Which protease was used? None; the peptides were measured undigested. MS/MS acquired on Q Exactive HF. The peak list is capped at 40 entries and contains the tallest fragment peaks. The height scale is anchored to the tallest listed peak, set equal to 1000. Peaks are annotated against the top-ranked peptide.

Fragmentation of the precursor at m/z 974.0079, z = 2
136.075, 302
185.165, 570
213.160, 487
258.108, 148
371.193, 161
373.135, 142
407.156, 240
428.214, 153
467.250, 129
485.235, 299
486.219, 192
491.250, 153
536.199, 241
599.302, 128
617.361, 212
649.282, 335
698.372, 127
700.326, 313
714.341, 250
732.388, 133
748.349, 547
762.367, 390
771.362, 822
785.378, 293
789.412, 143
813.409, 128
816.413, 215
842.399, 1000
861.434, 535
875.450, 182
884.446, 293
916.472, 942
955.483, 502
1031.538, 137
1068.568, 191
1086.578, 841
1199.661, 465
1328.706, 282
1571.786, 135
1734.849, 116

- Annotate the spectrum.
  y6 (617.361), y7 +D (732.388), y9 +PS (916.472), y11 +LG (1086.578), y12 +L (1199.661), y13 +E (1328.706), y15 +DQ (1571.786), y16 +Y (1734.849), b2 +LV (213.160), b4 +YD (491.250), b6 +QE (748.349), b7 +L (861.434), b9 +LG (1031.538), y10-H2O (955.483), y11-H2O (1068.568), a2 (185.165), internal-QE (258.108), internal-QEL (371.193), internal-DQE (373.135), internal-YDQ (407.156), internal-PSDK (428.214), internal-DQEL (486.219), internal-YDQE (536.199), imm. Y (136.075)

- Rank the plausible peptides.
  LVYDQELLGPSDKSQAAL, 99%

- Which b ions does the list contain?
  b2, b4, b6, b7 and b9.